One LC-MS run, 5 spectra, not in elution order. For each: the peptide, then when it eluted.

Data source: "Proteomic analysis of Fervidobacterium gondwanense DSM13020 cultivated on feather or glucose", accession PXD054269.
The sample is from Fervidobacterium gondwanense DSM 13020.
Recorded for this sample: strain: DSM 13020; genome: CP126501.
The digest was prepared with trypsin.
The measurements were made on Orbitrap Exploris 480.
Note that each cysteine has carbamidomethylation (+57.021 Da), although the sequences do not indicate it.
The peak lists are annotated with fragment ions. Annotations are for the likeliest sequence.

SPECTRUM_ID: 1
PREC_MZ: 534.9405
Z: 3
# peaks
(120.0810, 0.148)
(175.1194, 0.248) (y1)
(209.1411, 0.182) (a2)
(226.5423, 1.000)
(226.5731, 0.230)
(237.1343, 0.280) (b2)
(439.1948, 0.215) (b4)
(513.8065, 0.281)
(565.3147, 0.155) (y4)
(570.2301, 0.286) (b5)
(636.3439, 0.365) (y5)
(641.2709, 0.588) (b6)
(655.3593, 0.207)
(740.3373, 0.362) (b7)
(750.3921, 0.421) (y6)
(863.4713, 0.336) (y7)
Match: HVSDMAVLNANYLR (confidence 0.99)
Retention time: 57.6 min

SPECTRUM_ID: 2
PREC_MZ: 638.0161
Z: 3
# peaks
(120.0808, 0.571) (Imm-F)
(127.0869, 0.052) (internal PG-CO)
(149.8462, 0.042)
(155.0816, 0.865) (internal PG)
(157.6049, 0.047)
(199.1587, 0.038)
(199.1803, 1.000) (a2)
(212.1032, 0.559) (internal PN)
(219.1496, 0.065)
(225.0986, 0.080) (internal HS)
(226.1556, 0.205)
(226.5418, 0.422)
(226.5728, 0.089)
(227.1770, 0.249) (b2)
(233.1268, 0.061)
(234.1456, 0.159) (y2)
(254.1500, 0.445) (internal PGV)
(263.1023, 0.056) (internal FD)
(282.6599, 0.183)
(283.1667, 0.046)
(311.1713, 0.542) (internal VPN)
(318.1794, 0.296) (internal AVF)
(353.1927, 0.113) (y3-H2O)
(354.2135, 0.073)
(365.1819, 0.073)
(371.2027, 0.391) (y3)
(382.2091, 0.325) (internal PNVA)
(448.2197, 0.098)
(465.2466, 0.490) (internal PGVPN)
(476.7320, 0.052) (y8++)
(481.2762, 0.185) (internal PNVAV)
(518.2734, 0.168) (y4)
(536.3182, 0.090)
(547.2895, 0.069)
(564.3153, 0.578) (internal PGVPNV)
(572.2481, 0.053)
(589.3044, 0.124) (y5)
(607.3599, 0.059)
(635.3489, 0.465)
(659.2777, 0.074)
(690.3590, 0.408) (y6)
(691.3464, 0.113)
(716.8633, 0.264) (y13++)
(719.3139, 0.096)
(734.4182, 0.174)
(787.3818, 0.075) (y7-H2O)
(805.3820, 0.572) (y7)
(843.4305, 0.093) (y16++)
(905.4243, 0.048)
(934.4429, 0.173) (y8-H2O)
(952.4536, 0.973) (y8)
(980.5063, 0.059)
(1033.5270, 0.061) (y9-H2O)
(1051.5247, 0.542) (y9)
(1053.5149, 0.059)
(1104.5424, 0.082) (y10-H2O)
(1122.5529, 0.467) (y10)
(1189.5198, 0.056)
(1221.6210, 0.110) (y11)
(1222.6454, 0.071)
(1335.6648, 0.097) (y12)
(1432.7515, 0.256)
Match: LLPGVPNVAVFDTAFHSK (confidence 0.99)
Retention time: 85.5 min

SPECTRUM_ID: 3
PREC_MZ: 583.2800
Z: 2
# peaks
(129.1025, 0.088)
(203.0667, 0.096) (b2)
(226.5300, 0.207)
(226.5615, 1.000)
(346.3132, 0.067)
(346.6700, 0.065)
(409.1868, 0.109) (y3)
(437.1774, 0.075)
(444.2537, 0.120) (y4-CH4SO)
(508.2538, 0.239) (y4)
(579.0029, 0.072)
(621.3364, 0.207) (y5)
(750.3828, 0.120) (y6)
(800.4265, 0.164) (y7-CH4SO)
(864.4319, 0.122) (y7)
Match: SDVNELVM(ox)SR (confidence 0.99)
Retention time: 45.2 min

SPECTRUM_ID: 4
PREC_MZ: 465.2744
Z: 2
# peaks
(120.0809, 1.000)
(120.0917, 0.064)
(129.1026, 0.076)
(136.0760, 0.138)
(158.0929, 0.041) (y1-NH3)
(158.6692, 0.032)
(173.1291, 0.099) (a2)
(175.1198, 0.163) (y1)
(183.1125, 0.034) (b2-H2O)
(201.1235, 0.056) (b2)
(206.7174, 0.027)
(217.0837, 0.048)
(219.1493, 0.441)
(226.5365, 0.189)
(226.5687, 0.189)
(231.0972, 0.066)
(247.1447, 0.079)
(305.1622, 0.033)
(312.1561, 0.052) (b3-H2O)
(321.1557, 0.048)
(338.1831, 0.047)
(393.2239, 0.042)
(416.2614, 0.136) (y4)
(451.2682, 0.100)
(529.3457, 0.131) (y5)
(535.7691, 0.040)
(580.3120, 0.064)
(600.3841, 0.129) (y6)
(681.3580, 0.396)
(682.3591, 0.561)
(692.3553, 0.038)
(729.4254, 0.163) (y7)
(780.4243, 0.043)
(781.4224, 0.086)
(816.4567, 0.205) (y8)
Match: LSEALGALR (confidence 0.99)
Looks chimeric with: FVTEIYR (2+, m/z 464.25): 247.1447 -> b2; 338.1831 -> y2; 451.2682 -> y3; 580.3120 -> y4; 681.3580 -> y5; 780.4243 -> y6
Retention time: 43.9 min

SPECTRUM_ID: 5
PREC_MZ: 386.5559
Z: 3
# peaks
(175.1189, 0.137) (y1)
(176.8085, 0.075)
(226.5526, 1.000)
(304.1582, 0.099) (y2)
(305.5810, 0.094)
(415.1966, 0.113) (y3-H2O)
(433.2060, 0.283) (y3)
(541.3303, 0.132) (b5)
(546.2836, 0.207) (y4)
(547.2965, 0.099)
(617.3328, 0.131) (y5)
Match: KGIELALEER (confidence 0.99)
Retention time: 39.8 min